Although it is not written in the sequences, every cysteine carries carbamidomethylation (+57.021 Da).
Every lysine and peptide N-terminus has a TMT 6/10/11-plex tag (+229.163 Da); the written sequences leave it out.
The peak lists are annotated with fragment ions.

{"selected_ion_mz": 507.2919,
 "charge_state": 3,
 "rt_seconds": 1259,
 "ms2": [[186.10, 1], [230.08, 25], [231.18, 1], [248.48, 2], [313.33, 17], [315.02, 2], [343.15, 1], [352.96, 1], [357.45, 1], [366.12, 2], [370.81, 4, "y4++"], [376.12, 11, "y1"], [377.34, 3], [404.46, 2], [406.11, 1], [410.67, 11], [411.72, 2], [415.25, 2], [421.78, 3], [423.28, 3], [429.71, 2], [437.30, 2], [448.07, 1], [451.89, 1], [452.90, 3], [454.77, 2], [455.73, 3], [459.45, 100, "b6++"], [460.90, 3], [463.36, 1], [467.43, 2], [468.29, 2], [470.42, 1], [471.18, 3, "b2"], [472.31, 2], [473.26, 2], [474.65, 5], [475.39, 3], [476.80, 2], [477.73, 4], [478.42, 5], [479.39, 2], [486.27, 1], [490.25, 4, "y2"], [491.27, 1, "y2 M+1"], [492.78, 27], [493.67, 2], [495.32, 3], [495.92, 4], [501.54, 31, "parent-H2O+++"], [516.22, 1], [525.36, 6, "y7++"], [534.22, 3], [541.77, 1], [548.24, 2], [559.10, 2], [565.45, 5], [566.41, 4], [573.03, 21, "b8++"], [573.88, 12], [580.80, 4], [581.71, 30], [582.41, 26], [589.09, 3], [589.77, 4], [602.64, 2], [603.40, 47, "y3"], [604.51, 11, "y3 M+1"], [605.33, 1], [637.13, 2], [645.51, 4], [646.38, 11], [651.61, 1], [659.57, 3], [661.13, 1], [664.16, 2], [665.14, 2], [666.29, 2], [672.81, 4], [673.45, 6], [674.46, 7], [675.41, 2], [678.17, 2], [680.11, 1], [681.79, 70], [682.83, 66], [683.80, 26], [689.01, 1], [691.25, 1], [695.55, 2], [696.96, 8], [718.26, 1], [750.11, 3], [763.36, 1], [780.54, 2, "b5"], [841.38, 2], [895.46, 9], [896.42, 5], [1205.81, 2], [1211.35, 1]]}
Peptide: LQTHADLNK with a sodium ion in place of a proton (+21.982 Da) (unlocalised) (prob. 90%)
Measured neutral mass: 1518.854 Da

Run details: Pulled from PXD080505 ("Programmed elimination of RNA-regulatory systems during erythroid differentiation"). Organisms in this study: Homo sapiens and Mus musculus. Sample details: material: sorted blood reticulocytes; method: TMT multiplexed, SPS-MS3 with FAIMS; fraction: BPRP fraction 08. The proteins underwent trypsin digestion. Fragmentation | CID. Fragment m/z values are accurate only to about 0.5.